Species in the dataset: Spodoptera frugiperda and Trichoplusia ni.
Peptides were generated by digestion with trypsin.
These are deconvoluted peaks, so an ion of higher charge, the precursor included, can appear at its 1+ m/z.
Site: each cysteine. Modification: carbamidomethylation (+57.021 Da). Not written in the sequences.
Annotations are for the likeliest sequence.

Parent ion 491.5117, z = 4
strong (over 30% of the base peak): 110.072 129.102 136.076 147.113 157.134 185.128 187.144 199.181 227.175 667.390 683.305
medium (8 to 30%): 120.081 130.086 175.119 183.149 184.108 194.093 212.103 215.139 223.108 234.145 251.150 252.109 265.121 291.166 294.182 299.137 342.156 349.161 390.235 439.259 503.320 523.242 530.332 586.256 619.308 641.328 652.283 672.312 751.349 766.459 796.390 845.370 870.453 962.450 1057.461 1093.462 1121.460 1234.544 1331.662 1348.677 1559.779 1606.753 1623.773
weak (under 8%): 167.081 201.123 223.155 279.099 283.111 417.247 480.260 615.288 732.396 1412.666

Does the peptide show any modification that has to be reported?
Yes. Modification list: oxidation on M8 and oxidation on M9.

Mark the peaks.
* 147.113 = y1
* 234.145 = y2
* 291.166 = y3
* 390.235 = y4
* 503.320 = y5
* 1412.666 = y12
* 1623.773 = y14
* 227.175 = b2
* 129.102 = y1-H2O
* 130.086 = y1-NH3
* 1348.677 = y12-CH4SO
* 1559.779 = y14-CH4SO
* 1606.753 = y14-NH3
* 199.181 = a2
* 349.161 = internal PNH
* 110.072 = Imm-H

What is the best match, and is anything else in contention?
LLLPNHLM[Oxidation]M[Oxidation]NNHIVGSK (prob. 99%)

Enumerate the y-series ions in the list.
y1, y2, y3, y4, y5, y12 and y14.

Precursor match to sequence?
The error is -0.1 ppm, given a calculated m/z of 491.5118.

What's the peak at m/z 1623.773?
The signal at m/z 1623.773 corresponds to y14, namely the last 14 residues (PNHLMMNNHIVGSK), charge 1+.

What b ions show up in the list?
b2.